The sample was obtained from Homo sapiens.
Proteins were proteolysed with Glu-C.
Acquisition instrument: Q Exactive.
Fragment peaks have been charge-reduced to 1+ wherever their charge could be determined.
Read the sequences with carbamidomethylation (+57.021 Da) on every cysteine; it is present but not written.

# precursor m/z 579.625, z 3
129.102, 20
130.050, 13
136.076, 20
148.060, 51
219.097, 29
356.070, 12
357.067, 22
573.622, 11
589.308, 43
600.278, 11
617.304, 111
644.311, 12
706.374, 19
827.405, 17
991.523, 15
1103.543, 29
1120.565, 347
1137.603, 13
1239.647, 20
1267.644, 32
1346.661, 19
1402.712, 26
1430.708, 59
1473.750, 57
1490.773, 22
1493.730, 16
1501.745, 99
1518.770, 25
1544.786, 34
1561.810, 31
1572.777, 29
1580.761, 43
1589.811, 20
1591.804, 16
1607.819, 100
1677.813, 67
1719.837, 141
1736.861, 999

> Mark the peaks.
148.060,y1+ +E
219.097,y2+ +A
827.405,y7+
1120.565,y9+ +HR
1346.661,y11+ +PE
1493.730,y12+ +F
1580.761,y13+ +S
617.304,b5+
1137.603,b9+
1518.770,b12+ +FYA
1589.811,b13+ +A
130.050,y1-H2O+
1103.543,y9-NH3+
1267.644,b10-NH3+
1430.708,b11-NH3+
1501.745,b12-NH3+
1572.777,b13-NH3+
589.308,a5+
1490.773,a12+
1561.810,a13+
573.622,p-H2O+++
1736.861,p+
136.076,imm Y

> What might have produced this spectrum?
RSFPEHRARFYAAE
ID confidence: confident, 99%

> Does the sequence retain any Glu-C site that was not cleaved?
1, namely after E5.

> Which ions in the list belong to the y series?
y1, y2, y7, y9, y11, y12 and y13.